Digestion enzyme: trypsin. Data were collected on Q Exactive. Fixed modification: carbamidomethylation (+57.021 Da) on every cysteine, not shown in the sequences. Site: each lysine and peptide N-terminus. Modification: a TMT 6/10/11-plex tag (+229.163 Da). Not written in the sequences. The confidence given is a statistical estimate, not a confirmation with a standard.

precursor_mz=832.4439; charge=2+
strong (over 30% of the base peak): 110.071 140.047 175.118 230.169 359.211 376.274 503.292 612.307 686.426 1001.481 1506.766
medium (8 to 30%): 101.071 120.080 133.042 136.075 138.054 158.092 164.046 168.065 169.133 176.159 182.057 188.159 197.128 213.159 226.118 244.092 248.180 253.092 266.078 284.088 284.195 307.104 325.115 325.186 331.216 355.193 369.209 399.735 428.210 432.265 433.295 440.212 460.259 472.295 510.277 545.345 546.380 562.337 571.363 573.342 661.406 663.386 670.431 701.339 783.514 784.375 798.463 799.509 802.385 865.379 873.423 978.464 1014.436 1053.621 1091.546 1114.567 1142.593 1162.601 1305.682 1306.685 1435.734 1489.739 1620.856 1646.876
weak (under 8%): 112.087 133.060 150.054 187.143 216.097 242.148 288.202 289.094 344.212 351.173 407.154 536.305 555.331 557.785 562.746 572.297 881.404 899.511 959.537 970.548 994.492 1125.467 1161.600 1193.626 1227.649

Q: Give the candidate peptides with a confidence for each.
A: ETILICSDNTIR (prob. 99%)

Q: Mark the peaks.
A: 112.087 -> imm R-NH3, 133.042 -> imm C(cam), 158.092 -> y1-NH3, 175.118 -> y1, 230.169 -> tag ion, 288.202 -> y2, 331.216 -> a1, 359.211 -> b1, 432.265 -> a2, 460.259 -> b2, 503.292 -> y4, 545.345 -> a3, 555.331 -> b3-H2O, 573.342 -> b3, 686.426 -> b4, 799.509 -> b5, 865.379 -> y7, 959.537 -> b6, 978.464 -> y8, 1091.546 -> y9, 1161.600 -> b8, 1305.682 -> y11

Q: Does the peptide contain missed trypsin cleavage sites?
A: Count: 0.

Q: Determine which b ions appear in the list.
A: b1, b2, b3, b4, b5, b6 and b8.

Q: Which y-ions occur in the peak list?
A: y1, y2, y4, y7, y8, y9 and y11.